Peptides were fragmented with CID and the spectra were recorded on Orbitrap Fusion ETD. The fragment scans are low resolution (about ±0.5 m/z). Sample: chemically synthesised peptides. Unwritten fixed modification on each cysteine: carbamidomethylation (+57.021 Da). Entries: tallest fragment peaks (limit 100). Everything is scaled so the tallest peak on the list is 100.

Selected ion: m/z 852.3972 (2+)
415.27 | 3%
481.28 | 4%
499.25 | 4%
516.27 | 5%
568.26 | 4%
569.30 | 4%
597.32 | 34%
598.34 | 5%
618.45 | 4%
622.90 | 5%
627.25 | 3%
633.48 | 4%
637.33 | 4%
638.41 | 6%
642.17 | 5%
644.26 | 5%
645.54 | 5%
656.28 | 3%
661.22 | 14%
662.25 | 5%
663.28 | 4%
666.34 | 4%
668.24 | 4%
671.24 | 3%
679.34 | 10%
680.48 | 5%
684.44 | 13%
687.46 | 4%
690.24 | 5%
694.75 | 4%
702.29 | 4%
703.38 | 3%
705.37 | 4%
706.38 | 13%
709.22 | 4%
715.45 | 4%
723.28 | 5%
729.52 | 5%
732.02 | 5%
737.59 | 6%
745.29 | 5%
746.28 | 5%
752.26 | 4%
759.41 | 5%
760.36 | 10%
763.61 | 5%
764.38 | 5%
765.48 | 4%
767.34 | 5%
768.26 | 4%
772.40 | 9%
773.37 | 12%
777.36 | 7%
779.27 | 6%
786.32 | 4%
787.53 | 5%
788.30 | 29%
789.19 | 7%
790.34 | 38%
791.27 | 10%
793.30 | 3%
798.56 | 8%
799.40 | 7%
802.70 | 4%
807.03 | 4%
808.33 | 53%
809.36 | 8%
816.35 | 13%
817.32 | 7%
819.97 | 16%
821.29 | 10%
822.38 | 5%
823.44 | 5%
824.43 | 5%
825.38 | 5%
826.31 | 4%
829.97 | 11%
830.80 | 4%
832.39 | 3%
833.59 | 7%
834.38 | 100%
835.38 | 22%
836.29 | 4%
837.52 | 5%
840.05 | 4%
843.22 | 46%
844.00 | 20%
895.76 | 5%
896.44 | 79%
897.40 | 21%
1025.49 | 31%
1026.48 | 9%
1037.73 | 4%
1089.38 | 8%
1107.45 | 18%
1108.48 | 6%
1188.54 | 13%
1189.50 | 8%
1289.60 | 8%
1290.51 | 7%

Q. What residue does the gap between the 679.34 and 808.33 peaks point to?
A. Gap: 128.99 | Match: glutamate (E) | Residue mass: 129.04

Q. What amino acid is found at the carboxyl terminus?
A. Residue: arginine (R).

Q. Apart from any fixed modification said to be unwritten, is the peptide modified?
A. No reportable modification.

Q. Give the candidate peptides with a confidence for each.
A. GTQQTYEPDSPPEVR
Reliability: 99%
Other possibilities: none in contention

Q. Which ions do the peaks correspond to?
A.
m/z 415.27: b4
m/z 499.25: b5-17
m/z 516.27: b5
m/z 597.32: y5
m/z 598.34: y5 isotope
m/z 661.22: b6-18
m/z 666.34: y6-18
m/z 679.34: b6
m/z 680.48: b6 isotope
m/z 684.44: y6
m/z 773.37: y13^2
m/z 790.34: b7-18
m/z 808.33: b7
m/z 809.36: b7 isotope
m/z 843.22: precursor-18^2
m/z 896.44: y8
m/z 897.40: y8 isotope
m/z 1025.49: y9
m/z 1026.48: y9 isotope
m/z 1089.38: b10-18
m/z 1107.45: b10
m/z 1108.48: b10 isotope
m/z 1188.54: y10
m/z 1189.50: y10 isotope
m/z 1289.60: y11
m/z 1290.51: y11 isotope

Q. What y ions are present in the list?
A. y5, y6, y8, y9, y10, y11 and y13.